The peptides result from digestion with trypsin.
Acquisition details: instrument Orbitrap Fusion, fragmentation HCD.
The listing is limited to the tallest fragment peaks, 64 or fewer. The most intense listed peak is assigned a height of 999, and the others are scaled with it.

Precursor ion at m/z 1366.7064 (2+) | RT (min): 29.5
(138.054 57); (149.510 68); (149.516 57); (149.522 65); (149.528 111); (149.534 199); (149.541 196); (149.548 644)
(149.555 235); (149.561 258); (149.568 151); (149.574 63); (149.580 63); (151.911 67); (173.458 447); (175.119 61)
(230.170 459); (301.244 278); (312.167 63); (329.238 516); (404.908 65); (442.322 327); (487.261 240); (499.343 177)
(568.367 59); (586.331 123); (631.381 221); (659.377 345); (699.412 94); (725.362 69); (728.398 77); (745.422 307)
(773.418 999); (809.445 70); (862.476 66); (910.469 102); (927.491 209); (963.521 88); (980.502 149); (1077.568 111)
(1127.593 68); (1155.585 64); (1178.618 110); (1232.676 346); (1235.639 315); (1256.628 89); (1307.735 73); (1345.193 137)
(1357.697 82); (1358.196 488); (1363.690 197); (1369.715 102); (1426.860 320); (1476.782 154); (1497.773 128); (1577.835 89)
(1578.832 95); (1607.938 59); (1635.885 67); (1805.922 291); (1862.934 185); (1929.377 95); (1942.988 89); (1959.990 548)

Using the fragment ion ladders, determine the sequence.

The uncharged mass of the precursor at m/z 1366.7064 (2+) is 2731.398 Da.

The y-ion series, read from the C-terminus, with a start of 19.018 (water plus a proton):
y1 175.119: +156.101 = R
y ion 487.261: +312.142 = a gap, not read here
y ion 586.331: +99.070 = V
y ion 699.412: +113.081 = L/I
y ion 862.476: +163.064 = Y
y ion 963.521: +101.045 = T
y ion 1077.568: +114.047 = N
y ion 1178.618: +101.050 = T
y ion 1235.639: +57.021 = G
y ion 1363.690: +128.051 = Q
y ion 1476.782: +113.092 = L/I
y ion 1577.835: +101.053 = T
y ion 1805.922: +228.087 = possibly M + P, or N + N
y ion 1862.934: +57.012 = G
y ion 1959.990: +97.056 = P
Intact peptide (MH+) less the final y ion: 772.42 = a gap, not read here

b ions in order from the N-terminus, measured from a proton (1.007):
b1 329.238: +328.231 = V with the terminal +229.16
b2 442.322: +113.084 = L/I
b3 499.343: +57.021 = G
b4 659.377: +160.034 = C(+57.02)
b5 773.418: +114.041 = N
b7 927.491: +154.073 = possibly G + P
b9 1155.585: +228.094 = possibly D + L/I, or E + V, or M + P, or N + N
b10 1256.628: +101.043 = T
b11 1369.715: +113.087 = L/I
b12 1497.773: +128.058 = Q

Partial sequence: (tmt)-VLGC(cam)NPG[gap 228.094]TLQGTNTYLV[gap 312.142]R. Read L as L or I.

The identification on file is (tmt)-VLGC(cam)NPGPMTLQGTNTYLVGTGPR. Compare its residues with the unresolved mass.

The gap of 228.094 is PM, calculated 228.093.
The gap of 312.142 is GTGP, calculated 312.143.
The whole peptide comes to 2731.399 Da, against 2731.398 measured.

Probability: 99%
Explained peaks:
b5 773.418
y19 1959.990
b1 329.238
precursor-NH3 2+ 1358.196
intact tag 230.170
b4 659.377
b2 442.322
y12 1235.639
a5 745.422
y17 1805.922
a1 301.244
y5 487.261
a4 631.381
b7 927.491
y13 1363.690
y18 1862.934
b3 499.343
y14 1476.782
y19 2+ 980.502
b12 1497.773
y6 586.331
y10 1077.568
y11 1178.618
b11 1369.715
b7-NH3 910.469
y15 13C 1578.832
y7 699.412
b10 1256.628
y15 1577.835
y9 963.521
precursor-H2O 2+ 1357.697
a9 1127.593
y8 862.476
b9 1155.585
y3-NH3 312.167
y1 175.119